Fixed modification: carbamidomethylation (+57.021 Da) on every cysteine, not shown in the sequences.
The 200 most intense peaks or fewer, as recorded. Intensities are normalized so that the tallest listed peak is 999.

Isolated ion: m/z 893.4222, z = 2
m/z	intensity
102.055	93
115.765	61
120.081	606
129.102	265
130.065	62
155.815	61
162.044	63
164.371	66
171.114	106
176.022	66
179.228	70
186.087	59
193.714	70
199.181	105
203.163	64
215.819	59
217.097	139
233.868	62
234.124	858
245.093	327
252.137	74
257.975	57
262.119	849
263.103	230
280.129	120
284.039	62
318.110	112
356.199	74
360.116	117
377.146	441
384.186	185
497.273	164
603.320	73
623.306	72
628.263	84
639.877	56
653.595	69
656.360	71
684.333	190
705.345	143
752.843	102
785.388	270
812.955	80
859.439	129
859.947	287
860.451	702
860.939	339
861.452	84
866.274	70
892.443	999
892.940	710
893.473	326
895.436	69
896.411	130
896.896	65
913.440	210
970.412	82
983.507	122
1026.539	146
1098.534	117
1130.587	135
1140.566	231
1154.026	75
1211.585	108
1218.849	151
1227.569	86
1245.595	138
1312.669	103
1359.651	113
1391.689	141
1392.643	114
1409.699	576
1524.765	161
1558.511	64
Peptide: NFDPTANLQTKEFNF
How sure: 0.99
Modifications: none; Chemical formula: C81H116N20O26; Theoretical neutral mass: 1784.8370 Da; Matched intensity: 48%; Backbone bonds with an ion: 11 of 14; Source protein: Importin subunit alpha-4 (KPNA3, O00505); Position in protein: 507-521; Taxon: Homo sapiens; Order not shown by the fragments: N1-F2, K11-E12, N14-F15
Fragment matches:
E immonium: 102.06
F immonium: 120.08
int AN: 186.09
a2: 234.12
b2-NH3: 245.09
b2: 262.12
y2-NH3: 263.10
y2: 280.13
b3-NH3: 360.12
b3: 377.15
int PTAN: 384.19
int PTANL: 497.27
b6-H2O: 628.26
y5: 684.33
y12^2: 705.35
y6: 785.39
y7-H2O: 895.44
y7-NH3: 896.41
y7: 913.44
y8: 1026.54
y9: 1140.57
y10: 1211.59
y11: 1312.67
b12: 1359.65
y12-H2O: 1391.69
y12: 1409.70

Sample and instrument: The sample is from Homo sapiens. Precursors were fragmented using HCD.